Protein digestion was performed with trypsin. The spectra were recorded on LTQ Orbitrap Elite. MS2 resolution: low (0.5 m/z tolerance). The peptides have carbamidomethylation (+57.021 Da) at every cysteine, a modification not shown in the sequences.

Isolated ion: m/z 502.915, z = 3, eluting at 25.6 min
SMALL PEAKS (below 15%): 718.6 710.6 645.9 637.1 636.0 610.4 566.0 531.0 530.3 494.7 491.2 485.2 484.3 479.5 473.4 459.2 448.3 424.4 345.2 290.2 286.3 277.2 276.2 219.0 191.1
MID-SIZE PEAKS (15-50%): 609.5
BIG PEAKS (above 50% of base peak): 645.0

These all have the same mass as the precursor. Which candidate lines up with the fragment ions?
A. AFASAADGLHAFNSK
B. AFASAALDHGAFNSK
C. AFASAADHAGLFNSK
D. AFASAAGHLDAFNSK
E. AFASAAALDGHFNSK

Best fit: E

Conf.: 99%
Ions assigned: y9++ (494.7); y10++ (530.3); y11++ (566.0); y12++ (609.5); y13++ (645.0); y14++ (718.6); y14+++ (479.5); b2 (219.0); b3 (290.2); y13-H2O++ (636.0); a2 (191.1)